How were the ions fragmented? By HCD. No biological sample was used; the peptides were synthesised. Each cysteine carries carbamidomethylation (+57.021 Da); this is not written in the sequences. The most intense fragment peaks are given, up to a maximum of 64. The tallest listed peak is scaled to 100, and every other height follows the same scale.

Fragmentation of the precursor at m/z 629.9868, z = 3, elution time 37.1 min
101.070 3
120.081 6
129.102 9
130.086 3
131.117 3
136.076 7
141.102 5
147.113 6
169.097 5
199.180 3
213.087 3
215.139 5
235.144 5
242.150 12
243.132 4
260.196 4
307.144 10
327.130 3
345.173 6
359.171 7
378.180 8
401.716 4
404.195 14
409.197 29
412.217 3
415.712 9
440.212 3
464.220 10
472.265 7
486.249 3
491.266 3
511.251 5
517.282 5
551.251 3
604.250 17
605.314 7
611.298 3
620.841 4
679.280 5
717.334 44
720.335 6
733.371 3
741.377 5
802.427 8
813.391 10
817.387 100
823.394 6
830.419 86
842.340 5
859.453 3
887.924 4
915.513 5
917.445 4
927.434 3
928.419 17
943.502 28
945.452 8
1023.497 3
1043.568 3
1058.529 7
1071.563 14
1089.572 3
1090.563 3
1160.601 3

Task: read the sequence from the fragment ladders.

The uncharged mass of the precursor at m/z 629.9868 (3+) is 1886.939 Da.

y series | from C-terminus | start H2O + H+ (19.018):
y1 147.113: +128.095 = K
y2 307.144: +160.031 = C(+57.02)
y3 378.180: +71.036 = A
y4 491.266: +113.086 = L/I
y5 605.314: +114.048 = N
y6 720.335: +115.021 = D
y7 817.387: +97.052 = P
y8 945.452: +128.065 = Q
y9 1058.529: +113.077 = L/I
Last y -> MH+ (whole peptide): 829.42 = residues not identified by this step

The b ions, taken from the N-terminus, build up from a proton (1.007):
b(n) 604.250: +603.243 = residues not identified by this step
b(n) 717.334: +113.084 = L/I
b(n) 830.419: +113.085 = L/I
b(n) 943.502: +113.083 = L/I
b(n) 1071.563: +128.061 = Q

Putting the steps together: (603.243 Da)LLLQPDNLACK. This is not a full sequence. Each L may be isoleucine.

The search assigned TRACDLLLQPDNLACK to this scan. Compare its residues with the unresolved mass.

603.243 = TRAC(cam)D (calculated 603.243)
Whole peptide: calculated 1886.934 Da, measured 1886.939.

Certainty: high
Ions assigned:
147.113 → y1
307.144 → y2
378.180 → y3
491.266 → y4
605.314 → y5
720.335 → y6
817.387 → y7
409.197 → y7²⁺
945.452 → y8
1058.529 → y9
604.250 → b5
717.334 → b6
359.171 → b6²⁺
830.419 → b7
415.712 → b7²⁺
943.502 → b8
1071.563 → b9
129.102 → y1-H2O
130.086 → y1-NH3
927.434 → y8-H2O
928.419 → y8-NH3
464.220 → y8-H2O²⁺
813.391 → b7-NH3
802.427 → a7
915.513 → a8
1043.568 → a9
213.087 → int(PD)
242.150 → int(LQ)
327.130 → int(PDN)
440.212 → int(PDNL)
511.251 → int(PDNLA)
101.070 → imm(Q)